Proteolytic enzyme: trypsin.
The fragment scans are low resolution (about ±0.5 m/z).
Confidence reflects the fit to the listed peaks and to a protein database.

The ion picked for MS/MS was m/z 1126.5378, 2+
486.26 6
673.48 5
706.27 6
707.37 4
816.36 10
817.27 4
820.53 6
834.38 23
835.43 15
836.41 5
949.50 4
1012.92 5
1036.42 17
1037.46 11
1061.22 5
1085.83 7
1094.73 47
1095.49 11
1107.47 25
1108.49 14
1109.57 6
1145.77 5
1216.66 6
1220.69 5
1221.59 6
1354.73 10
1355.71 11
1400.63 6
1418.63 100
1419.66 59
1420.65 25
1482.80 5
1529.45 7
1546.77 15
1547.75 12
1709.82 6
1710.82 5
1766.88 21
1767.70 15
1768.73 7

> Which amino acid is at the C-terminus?
R, that is, arginine.

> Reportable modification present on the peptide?
Yes, as follows: oxidation on M15.

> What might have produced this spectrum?
MPSAVGYQPTLASEM[Oxidation]GALQER
Confidence: confident
Alternative assignments: none close

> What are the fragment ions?
486.26	b5
673.48	y6
706.27	b7
816.36	b8-H2O
820.53	y7
834.38	b8
835.43	b8 M+1
949.50	y8
1036.42	y9
1037.46	y9 M+1
1061.22	y20^2+
1107.47	y10
1108.49	y10 M+1
1216.66	b12
1220.69	y11
1400.63	y13-H2O
1418.63	y13
1419.66	y13 M+1
1546.77	y14
1547.75	y14 M+1
1709.82	y15
1710.82	y15 M+1
1766.88	y16
1767.70	y16 M+1

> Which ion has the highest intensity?
At m/z 1418.63 the ion is y13, which denotes the last 13 residues (PTLASEMGALQER), charge 1+.